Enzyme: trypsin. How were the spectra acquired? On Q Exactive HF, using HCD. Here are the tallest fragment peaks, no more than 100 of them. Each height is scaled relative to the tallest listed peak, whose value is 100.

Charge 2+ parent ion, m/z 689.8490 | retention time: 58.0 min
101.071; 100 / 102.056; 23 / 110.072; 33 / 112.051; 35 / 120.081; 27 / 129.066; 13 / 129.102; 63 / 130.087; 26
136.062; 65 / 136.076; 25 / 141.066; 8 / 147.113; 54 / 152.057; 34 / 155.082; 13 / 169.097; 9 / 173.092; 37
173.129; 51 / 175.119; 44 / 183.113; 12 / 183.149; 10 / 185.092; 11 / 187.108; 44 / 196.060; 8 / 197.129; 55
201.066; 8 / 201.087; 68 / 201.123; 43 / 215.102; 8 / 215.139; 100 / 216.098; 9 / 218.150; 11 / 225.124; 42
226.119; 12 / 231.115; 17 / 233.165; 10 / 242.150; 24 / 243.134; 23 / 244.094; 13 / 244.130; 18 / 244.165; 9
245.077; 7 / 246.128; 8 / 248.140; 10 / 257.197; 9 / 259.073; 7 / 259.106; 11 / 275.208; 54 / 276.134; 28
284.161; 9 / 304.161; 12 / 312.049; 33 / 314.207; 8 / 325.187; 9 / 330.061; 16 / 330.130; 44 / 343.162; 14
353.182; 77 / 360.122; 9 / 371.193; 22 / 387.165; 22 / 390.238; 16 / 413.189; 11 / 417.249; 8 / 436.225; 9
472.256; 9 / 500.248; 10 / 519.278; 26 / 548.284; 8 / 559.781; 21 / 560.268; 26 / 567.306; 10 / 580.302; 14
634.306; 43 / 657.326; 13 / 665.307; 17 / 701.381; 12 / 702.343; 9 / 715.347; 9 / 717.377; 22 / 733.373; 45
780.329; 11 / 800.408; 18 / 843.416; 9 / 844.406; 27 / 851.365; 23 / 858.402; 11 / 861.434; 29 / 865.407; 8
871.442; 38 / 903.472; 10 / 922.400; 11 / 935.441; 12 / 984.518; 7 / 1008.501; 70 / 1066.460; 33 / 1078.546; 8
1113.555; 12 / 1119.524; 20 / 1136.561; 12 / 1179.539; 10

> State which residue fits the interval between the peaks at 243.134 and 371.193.
The peaks are 128.059 apart, matching glutamine (Q) with residue mass 128.059.

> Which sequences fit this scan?
ELQFQVDEDKK (prob. 99%)

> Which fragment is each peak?
immonium Q at 101.071; a1 at 102.056; immonium F at 120.081; y1-H2O at 129.102; y1-NH3 at 130.087; y1 at 147.113; a2 at 215.139; b2-H2O at 225.124; b2 at 243.134; y2-H2O at 257.197; y2 at 275.208; int. QVD at 343.162; b3-H2O at 353.182; b3 at 371.193; y3 at 390.238; b4-H2O at 500.248; y4 at 519.278; y9-H2O 2+ at 559.781; y9-NH3 2+ at 560.268; y5 at 634.306; y6 at 733.373; y7-H2O at 843.416; y7-NH3 at 844.406; y7 at 861.434; y8 at 1008.501; y9-NH3 at 1119.524; y9 at 1136.561

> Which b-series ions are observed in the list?
b2 and b3.

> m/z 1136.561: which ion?
The peak at m/z 1136.561 is assigned to y9, which represents the last 9 residues (QFQVDEDKK), charge 1+.

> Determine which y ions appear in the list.
y1, y2, y3, y4, y5, y6, y7, y8 and y9.